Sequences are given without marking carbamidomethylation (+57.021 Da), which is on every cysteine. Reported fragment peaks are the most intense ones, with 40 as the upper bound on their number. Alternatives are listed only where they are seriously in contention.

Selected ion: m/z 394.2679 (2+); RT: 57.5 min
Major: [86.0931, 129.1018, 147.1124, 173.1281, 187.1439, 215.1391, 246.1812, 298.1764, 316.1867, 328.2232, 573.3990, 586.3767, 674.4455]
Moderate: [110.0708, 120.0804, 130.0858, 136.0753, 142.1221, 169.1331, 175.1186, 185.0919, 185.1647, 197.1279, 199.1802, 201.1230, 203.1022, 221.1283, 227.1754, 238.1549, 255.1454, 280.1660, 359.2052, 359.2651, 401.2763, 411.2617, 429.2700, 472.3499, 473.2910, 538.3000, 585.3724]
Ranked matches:
* ITTLLVK (0.99)
PTMs: none; Calculated mass: 786.5215 Da; Mass error: -0.3 ppm; Explained intensity: 56%; Backbone bonds with an ion: 6 of 6; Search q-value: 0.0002; Neutral mass: 786.521 Da; Residues whose order the peaks leave open: none
Peak identities: 129.1018 -> y_1-H2O, 130.0858 -> y_1-NH3, 147.1124 -> y_1, 185.0919 -> int. TT-H2O, 187.1439 -> a_2, 197.1279 -> b_2-H2O, 199.1802 -> int. LL-CO, 203.1022 -> int. TT, 215.1391 -> b_2, 227.1754 -> int. LL, 246.1812 -> y_2, 298.1764 -> b_3-H2O, 316.1867 -> b_3, 328.2232 -> int. TLL, 359.2651 -> y_3, 401.2763 -> a_4, 411.2617 -> b_4-H2O, 429.2700 -> b_4, 472.3499 -> y_4, 573.3990 -> y_5, 674.4455 -> y_6

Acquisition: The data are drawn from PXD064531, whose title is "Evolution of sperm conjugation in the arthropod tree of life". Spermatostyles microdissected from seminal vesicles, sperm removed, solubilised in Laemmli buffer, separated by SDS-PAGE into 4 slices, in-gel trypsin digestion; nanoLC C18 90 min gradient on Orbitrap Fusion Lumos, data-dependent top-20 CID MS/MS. The protease used was trypsin. Instrument | Orbitrap Fusion Lumos.